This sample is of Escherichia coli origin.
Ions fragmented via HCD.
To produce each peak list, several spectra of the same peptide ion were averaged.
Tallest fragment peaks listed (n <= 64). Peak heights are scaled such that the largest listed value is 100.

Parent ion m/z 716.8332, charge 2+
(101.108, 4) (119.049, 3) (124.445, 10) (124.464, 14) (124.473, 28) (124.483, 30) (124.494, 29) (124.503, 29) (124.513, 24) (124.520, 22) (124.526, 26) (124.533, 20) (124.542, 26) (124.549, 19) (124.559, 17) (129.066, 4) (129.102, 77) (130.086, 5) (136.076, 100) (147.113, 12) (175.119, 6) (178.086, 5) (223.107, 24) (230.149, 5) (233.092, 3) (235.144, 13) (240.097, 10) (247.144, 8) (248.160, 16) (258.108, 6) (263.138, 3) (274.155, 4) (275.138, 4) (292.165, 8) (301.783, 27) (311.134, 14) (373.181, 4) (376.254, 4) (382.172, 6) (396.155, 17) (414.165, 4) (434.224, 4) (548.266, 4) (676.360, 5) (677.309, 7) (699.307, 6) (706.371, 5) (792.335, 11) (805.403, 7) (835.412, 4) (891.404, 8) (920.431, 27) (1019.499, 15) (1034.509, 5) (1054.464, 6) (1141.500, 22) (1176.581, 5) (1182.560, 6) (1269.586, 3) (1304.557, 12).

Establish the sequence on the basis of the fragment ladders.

At charge 2+, a precursor m/z of 716.8332 gives a neutral mass of 1431.652 Da.

The y-ion series, read from the C-terminus, with a start of 19.018 (water plus a proton):
y1 147.113: +128.095 = K
y2 248.160: +101.047 = T
y ion 434.224: +186.064 = a gap that may be W, or A + D, or E + G (this step gives no order)
y ion 548.266: +114.042 = N
y ion 677.309: +129.043 = E
y ion 792.335: +115.026 = D
y ion 891.404: +99.069 = V
y ion 1054.464: +163.060 = Y
y ion 1141.500: +87.036 = S
y ion 1304.557: +163.057 = Y
MH+ minus the last y ion: 128.10 = K

Together the steps give KYSYVDEN(186.064 Da)TK, with each open stretch written as its mass.

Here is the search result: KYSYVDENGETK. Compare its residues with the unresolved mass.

- GE: calculated 186.064, observed 186.064
Its calculated mass is 1431.652 Da, and the precursor gives 1431.652.

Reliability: 0.99
Peak annotations: 101.108 -> a1 | 129.102 -> y1-H2O | 130.086 -> y1-NH3 | 136.076 -> imm. Y | 147.113 -> y1 | 230.149 -> y2-H2O | 248.160 -> y2 | 274.155 -> b2-H2O | 275.138 -> b2-NH3 | 292.165 -> b2 | 396.155 -> internal-YSY-H2O | 414.165 -> internal-YSY | 434.224 -> y4 | 548.266 -> y5 | 677.309 -> y6 | 792.335 -> y7 | 891.404 -> y8 | 1054.464 -> y9 | 1141.500 -> y10 | 1304.557 -> y11